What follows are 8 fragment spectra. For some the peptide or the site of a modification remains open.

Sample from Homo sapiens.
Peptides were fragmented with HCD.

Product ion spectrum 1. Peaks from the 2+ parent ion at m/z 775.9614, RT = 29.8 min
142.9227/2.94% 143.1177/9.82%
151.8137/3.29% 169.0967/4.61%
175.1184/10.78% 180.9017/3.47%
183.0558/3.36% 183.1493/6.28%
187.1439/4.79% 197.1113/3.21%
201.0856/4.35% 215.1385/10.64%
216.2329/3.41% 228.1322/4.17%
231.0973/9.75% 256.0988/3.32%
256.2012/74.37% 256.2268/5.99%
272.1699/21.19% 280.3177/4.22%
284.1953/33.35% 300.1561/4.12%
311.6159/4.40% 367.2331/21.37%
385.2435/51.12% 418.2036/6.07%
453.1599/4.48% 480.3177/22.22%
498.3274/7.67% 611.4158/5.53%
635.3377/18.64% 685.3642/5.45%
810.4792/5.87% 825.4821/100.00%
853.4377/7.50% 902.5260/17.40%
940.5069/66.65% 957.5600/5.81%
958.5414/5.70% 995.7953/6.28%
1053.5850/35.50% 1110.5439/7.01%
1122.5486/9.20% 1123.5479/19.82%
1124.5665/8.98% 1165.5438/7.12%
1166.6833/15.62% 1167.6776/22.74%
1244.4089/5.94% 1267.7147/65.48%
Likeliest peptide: [Acetyl]-KLTLIDPETLLPR (confidence 50%); alternatively K[Acetyl]LTLIDPETLLPR (confidence 50%)
Localization is not certain.
Taxon: Homo sapiens
Precursor neutral mass: 1549.908 Da
Peak labels, assuming the first:
a1 143.1177
y1 175.1184
int LT-CO 187.1439
int LT 215.1385
int ET 231.0973
a2 256.2012
y2 272.1699
b2 284.1953
b3-H2O 367.2331
b3 385.2435
b4-H2O 480.3177
b4 498.3274
b5 611.4158
y7 825.4821
y8 940.5069
b9 1053.5850
b10 1166.6833
y11 1267.7147

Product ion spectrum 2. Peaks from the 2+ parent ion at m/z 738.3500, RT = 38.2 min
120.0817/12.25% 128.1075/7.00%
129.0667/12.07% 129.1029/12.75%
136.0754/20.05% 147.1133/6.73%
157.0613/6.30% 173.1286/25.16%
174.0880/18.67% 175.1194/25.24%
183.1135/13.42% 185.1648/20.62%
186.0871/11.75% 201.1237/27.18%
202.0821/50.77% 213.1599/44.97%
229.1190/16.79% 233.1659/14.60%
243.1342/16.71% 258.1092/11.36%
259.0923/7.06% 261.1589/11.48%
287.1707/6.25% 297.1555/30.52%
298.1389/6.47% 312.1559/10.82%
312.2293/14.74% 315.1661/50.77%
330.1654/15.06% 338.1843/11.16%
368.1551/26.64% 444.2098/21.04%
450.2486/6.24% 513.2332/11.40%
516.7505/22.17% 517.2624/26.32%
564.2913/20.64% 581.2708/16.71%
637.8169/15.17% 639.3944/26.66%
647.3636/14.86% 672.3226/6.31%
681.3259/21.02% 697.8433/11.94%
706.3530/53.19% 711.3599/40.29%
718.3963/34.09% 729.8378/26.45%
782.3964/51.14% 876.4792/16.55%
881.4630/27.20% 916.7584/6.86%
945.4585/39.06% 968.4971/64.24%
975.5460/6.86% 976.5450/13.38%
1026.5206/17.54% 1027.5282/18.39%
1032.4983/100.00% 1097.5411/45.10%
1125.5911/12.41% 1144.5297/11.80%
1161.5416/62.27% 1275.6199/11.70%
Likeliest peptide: NSLESYAFNMKAT (confidence 90%)
Precursor mass error: +6.2 ppm
Explained intensity: 51%
Bond coverage: 9 of 12
Taxon: Homo sapiens
Precursor neutral mass: 1474.685 Da
Peak labels:
imm(F) 120.0817
imm(Y) 136.0754
int SL-CO 173.1286
a2 174.0880
int SL-H2O 183.1135
int SL 201.1237
b2 202.0821
a3 287.1707
b3-H2O 297.1555
b3-NH3 298.1389
b3 315.1661
b4 444.2098
y4 450.2486
b5-H2O 513.2332
y9 2+ 516.7505
y5 564.2913
y10 2+ 581.2708
y11 2+ 637.8169
y12-H2O 2+ 672.3226
y12 2+ 681.3259
y6 711.3599
p-NH3 2+ 729.8378
y7 782.3964
y8 945.4585
y9 1032.4983
y10-NH3 1144.5297
y10 1161.5416

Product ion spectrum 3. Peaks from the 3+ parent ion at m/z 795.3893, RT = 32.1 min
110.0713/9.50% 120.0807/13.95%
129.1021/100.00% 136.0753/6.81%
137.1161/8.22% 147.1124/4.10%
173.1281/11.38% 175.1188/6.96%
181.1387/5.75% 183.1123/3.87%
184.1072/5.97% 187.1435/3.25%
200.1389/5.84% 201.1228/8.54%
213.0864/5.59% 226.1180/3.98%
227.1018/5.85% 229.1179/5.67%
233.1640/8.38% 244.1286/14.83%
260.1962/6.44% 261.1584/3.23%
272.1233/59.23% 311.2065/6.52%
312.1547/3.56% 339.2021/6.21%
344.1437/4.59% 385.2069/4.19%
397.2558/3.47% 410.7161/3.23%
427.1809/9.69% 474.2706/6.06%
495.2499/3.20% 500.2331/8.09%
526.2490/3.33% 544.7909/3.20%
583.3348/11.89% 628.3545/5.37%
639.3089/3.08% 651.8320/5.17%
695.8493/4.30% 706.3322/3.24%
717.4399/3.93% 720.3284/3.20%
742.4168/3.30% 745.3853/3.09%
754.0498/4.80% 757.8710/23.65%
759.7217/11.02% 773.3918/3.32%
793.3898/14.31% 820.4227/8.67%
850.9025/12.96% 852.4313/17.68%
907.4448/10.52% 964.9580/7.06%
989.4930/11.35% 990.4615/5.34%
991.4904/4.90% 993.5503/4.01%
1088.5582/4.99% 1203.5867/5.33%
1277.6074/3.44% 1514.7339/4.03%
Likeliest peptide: [Acetyl]-GPKMDIDAPDVDVHGPDWHLK (confidence 90%)
Precursor mass error: +8.1 ppm
Explained intensity: 48%
Bond coverage: 14 of 20
Taxon: Homo sapiens
Precursor neutral mass: 2383.146 Da
Peak labels:
imm(H) 110.0713
y1-H2O 129.1021
y1 147.1124
y2 260.1962
int PDV 312.1547
int DID 344.1437
y3 397.2558
int PDVD 427.1809
y8 2+ 495.2499
int PDVDV 526.2490
y4 583.3348
y11 2+ 651.8320
y13 2+ 757.8710
y14 2+ 793.3898
y15 2+ 850.9025
y7 852.4313
y16 2+ 907.4448
y17 2+ 964.9580
y8 989.4930
y9 1088.5582
y10 1203.5867
y13 1514.7339

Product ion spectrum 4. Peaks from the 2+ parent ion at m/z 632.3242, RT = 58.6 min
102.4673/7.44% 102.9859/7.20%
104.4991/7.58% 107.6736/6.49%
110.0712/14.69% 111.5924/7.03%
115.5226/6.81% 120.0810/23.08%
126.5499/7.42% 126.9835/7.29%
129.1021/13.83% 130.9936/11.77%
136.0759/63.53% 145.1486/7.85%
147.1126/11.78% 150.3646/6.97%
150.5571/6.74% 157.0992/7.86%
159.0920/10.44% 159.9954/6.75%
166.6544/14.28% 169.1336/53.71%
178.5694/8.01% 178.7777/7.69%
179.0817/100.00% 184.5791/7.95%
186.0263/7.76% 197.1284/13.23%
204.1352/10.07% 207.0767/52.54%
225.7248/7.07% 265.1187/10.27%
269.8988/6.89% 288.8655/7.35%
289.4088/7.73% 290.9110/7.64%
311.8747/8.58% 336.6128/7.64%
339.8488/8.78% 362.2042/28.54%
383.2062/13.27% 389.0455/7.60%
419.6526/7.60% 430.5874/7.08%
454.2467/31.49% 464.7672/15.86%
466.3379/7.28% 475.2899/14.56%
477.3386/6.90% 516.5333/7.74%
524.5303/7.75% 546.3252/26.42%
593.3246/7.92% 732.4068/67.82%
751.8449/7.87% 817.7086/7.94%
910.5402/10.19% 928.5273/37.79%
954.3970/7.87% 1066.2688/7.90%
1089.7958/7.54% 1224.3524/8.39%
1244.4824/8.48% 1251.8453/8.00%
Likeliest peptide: [Carbamyl]-YEPVWAIGTGK (confidence 99%)
Precursor mass error: +3.4 ppm
Explained intensity: 59%
Bond coverage: 8 of 10
Taxon: Homo sapiens
Precursor neutral mass: 1262.634 Da
Peak labels:
y1-H2O 129.1021
imm(Y) 136.0759
y1 147.1126
imm(W) 159.0920
int PV-CO 169.1336
a1 179.0817
int PV 197.1284
y2 204.1352
b1 207.0767
y4 362.2042
int PVW 383.2062
int PVWA 454.2467
y9 2+ 464.7672
y5 475.2899
y6 546.3252
y7 732.4068
y9 928.5273

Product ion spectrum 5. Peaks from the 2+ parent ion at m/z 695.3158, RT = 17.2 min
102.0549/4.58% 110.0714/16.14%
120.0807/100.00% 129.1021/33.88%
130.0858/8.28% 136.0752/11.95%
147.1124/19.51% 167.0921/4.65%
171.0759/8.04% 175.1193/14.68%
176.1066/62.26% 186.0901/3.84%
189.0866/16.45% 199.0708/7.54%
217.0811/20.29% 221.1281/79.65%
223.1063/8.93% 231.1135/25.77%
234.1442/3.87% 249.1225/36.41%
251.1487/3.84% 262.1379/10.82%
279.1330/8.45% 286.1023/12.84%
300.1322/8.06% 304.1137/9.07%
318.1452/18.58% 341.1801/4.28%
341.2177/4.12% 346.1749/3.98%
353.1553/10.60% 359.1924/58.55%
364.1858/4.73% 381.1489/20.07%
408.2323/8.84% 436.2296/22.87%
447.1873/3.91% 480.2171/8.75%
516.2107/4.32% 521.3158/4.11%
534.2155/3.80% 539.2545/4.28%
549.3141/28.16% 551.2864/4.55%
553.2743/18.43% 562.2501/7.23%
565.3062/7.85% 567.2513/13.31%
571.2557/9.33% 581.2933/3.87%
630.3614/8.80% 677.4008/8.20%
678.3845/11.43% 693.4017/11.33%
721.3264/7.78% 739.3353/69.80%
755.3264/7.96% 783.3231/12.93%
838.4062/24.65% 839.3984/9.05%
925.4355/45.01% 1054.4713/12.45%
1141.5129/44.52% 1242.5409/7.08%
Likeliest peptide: FTSESVGEGHPDK (confidence 99%)
Precursor mass error: -2.7 ppm
Explained intensity: 70%
Bond coverage: 10 of 12
Precursor neutral mass: 1388.617 Da
Peak labels:
imm(E) 102.0549
imm(H) 110.0714
imm(F) 120.0807
y1-H2O 129.1021
y1-NH3 130.0858
y1 147.1124
int TS-H2O 171.0759
int TS 189.0866
int SE-H2O 199.0708
int SE 217.0811
a2 221.1281
b2-H2O 231.1135
b2 249.1225
y2 262.1379
int SES-H2O 286.1023
int SES 304.1137
b3-H2O 318.1452
y3-H2O 341.1801
y3 359.1924
int GEGH 381.1489
b4-H2O 447.1873
b5-H2O 534.2155
y5 553.2743
y11-H2O 2+ 562.2501
y11 2+ 571.2557
y7-H2O 721.3264
y7 739.3353
y8 838.4062
y9 925.4355
y10 1054.4713
y11 1141.5129
y12 1242.5409

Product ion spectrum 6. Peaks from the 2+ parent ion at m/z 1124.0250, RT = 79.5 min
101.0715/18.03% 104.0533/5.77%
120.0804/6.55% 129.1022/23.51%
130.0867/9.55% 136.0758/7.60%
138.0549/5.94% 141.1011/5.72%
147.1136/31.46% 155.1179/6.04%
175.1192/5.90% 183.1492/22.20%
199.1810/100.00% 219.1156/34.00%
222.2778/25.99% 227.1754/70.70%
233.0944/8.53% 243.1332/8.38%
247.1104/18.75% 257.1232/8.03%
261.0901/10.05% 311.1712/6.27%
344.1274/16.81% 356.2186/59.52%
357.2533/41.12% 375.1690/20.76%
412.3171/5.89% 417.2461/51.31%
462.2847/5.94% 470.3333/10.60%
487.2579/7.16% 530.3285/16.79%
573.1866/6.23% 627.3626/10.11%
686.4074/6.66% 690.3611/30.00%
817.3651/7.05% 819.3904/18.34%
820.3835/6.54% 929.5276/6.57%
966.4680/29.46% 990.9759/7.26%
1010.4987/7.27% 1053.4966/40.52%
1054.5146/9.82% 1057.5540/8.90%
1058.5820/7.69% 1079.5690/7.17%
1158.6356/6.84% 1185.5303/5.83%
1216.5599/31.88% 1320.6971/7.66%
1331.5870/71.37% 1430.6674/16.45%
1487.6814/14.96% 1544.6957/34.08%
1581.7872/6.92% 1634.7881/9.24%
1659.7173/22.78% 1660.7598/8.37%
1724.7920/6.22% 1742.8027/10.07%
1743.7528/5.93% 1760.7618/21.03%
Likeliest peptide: LIEMTDGGVDYSFEC[Carbamidomethyl]IGNVK (confidence 99%)
Precursor mass error: +5.3 ppm
Explained intensity: 66%
Bond coverage: 16 of 19
Taxon: Homo sapiens
Precursor neutral mass: 2246.035 Da
Peak labels:
imm(M) 104.0533
imm(F) 120.0804
y1-H2O 129.1022
y1-NH3 130.0867
imm(Y) 136.0758
y1 147.1136
a2 199.1810
b2 227.1754
int MT 233.0944
int IE 243.1332
int EM 261.0901
b3 356.2186
y4 417.2461
b4 487.2579
y5 530.3285
y6 690.3611
b8 817.3651
y7 819.3904
y8 966.4680
y9 1053.4966
y10 1216.5599
y11 1331.5870
y12 1430.6674
y13 1487.6814
y14 1544.6957
y15 1659.7173
y16-H2O 1742.8027
y16-NH3 1743.7528
y16 1760.7618

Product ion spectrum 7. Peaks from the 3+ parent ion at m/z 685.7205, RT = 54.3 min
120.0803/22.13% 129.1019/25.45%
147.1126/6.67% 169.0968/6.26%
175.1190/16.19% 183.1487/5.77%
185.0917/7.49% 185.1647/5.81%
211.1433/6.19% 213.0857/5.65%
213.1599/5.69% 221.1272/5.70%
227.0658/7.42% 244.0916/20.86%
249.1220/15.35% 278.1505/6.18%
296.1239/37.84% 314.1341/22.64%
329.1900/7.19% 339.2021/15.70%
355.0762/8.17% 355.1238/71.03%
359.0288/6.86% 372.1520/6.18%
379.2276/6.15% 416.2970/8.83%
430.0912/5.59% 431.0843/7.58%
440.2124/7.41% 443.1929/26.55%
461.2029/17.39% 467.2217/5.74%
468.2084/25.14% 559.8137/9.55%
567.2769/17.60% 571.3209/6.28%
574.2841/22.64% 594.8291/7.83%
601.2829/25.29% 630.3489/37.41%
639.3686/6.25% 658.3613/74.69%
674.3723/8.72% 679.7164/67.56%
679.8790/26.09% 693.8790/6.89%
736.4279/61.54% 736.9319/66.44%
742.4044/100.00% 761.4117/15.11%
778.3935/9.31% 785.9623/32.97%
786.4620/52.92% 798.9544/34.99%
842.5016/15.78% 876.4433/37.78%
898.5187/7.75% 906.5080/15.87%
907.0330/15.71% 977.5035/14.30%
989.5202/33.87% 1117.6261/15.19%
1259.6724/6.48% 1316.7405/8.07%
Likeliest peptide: QDQLVLVAAKLDTEDKLR (confidence 99%)
Precursor mass error: +1.2 ppm
Explained intensity: 51%
Bond coverage: 13 of 17
Taxon: Homo sapiens
Precursor neutral mass: 2054.140 Da
Peak labels:
y1 175.1190
int LV-CO 185.1647
int LV 213.1599
b2-NH3 227.0658
b2 244.0916
b3-NH3 355.1238
b3 372.1520
y3 416.2970
b4-H2O 467.2217
b4-NH3 468.2084
b5-NH3 567.2769
y10 2+ 594.8291
y11 2+ 630.3489
b12-NH3 2+ 639.3686
p-H2O 3+ 679.7164
y12 2+ 679.8790
y13 2+ 736.4279
y13 2+ 13C 736.9319
y6 761.4117
y14 2+ 785.9623
y14 2+ 13C 786.4620
y15 2+ 842.5016
y7 876.4433
y8 989.5202
y9 1117.6261
y11 1259.6724

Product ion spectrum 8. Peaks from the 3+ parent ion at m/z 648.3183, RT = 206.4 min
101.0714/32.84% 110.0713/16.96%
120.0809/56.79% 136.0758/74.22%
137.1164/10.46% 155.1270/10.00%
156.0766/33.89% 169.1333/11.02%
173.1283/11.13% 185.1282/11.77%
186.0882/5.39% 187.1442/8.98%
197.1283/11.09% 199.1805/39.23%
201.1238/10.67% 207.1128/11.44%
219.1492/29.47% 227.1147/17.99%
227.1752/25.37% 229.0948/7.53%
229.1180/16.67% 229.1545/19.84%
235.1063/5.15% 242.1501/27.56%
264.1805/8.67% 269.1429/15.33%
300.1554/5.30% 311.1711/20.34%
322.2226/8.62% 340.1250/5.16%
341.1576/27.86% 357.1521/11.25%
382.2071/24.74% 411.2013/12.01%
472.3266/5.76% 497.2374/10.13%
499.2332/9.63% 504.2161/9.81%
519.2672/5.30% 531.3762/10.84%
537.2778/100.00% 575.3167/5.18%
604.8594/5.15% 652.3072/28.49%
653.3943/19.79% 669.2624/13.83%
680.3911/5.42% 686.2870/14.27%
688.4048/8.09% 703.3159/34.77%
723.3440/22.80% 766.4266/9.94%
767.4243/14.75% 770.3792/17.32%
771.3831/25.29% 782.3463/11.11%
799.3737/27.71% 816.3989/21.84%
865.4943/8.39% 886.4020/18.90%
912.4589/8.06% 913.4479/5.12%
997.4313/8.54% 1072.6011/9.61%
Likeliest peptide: NNQFQALLQYADPVNAH (confidence 99%)
Precursor mass error: -0.1 ppm
Explained intensity: 69%
Bond coverage: 12 of 16
Taxon: Homo sapiens
Precursor neutral mass: 1941.933 Da
Peak labels:
imm(Q) 101.0714
imm(H) 110.0713
imm(F) 120.0809
imm(Y) 136.0758
y1 156.0766
int PV-CO 169.1333
int AL 185.1282
int NA 186.0882
int PV 197.1283
int LL-CO 199.1805
int YA-CO 207.1128
y2 227.1147
int LL 227.1752
b2 229.0948
int YA 235.1063
int LQ 242.1501
y5 2+ 269.1429
int PVN 311.1711
b3-NH3 340.1250
y3 341.1576
b3 357.1521
int PVNA 382.2071
b4 504.2161
y5 537.2778
y6 652.3072
b6-NH3 686.2870
b6 703.3159
y7 723.3440
b7-NH3 799.3737
b7 816.3989
y8 886.4020
b8-NH3 912.4589
y9-NH3 997.4313